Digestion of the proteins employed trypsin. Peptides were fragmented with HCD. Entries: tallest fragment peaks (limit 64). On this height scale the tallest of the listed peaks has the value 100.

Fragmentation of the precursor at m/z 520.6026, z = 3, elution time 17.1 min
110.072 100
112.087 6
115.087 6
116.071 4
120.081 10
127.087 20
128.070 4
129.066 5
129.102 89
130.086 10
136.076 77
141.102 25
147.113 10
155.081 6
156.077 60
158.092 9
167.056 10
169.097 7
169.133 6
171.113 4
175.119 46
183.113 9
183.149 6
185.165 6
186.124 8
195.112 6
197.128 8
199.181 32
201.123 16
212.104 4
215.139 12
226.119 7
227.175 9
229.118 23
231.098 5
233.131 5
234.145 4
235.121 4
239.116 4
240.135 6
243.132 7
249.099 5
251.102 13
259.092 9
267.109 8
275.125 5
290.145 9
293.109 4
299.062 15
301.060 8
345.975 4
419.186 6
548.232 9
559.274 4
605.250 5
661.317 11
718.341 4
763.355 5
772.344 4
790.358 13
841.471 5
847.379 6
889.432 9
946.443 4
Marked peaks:
y1 175.119
y2 290.145
y3 419.186
y4 548.232
y5 661.317
y6 790.358
y7 889.432
y1-NH3 158.092
y6-H2O 772.344
b2-H2O 240.135
b4-NH3++ 235.121
Imm-R-NH3 112.087
Peptide call: KEEVK[Carbamidomethyl]VEIEEDR
Estimated confidence: 0.25
Runners-up: KEE[Carbamidomethyl]VKVEIEEDR (confidence 0.05); K[Carbamidomethyl]EEVKVEIEEDR (confidence 0.05); none of these (confidence 0.65)
The peaks do not settle the modification site.